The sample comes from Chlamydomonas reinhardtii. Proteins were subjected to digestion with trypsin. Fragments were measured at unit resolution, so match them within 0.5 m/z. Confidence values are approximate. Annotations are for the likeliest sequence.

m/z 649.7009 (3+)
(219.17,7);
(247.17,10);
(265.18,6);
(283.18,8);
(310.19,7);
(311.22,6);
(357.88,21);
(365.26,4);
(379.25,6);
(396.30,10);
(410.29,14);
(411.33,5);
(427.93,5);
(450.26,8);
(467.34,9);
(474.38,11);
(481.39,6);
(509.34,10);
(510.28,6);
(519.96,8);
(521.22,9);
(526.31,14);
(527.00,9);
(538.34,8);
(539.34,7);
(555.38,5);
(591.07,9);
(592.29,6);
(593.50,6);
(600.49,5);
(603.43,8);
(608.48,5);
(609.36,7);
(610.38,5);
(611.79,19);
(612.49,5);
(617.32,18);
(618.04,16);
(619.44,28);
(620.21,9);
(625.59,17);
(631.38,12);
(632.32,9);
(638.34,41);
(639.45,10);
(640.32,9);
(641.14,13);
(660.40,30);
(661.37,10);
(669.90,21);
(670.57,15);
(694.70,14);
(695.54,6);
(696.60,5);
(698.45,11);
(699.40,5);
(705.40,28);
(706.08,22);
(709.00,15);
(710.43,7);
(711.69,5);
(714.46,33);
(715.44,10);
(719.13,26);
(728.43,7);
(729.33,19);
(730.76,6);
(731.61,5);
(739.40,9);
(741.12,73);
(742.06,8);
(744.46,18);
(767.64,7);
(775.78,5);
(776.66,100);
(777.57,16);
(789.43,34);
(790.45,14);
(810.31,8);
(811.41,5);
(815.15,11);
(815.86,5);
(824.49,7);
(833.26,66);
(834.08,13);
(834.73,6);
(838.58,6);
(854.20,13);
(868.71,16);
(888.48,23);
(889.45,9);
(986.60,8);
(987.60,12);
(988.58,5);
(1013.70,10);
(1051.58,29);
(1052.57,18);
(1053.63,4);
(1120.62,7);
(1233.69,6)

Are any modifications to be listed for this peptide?
Nope.

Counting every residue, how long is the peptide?
22 residues.

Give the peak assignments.
y8+ at 698.45, y9++ at 427.93, y11++ at 519.96, y12++ at 555.38, y13++ at 591.07, y14++ at 619.44, y15++ at 669.90, y16++ at 705.40, y17++ at 741.12, y18++ at 776.66, y19++ at 833.26, y20++ at 868.71, y21+++ at 611.79, b3+ at 283.18, b4+ at 396.30, b5+ at 467.34, b6+ at 538.34, b7+ at 609.36, b8+ at 710.43, b10+ at 838.58, b14++ at 625.59, y6-H2O+ at 526.31, b3-H2O+ at 265.18, b4-NH3+ at 379.25, b5-NH3+ at 450.26, b6-NH3+ at 521.22, y8+ isotope at 699.40

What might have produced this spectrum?
NPALAAATGAAALRPGAGAGLR
Reliability: near certain
Other candidates: none in contention

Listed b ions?
b3, b4, b5, b6, b7, b8, b10 and b14.

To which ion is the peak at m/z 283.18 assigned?
The peak at m/z 283.18 belongs to b3+, i.e. the first 3 residues (NPA), charge 1+.

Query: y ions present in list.
y8, y9, y11, y12, y13, y14, y15, y16, y17, y18, y19, y20 and y21.

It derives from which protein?
5'-nucleotidase (CHLRE_10g456900v5, A0A2K3DBK2), residues 470 to 491.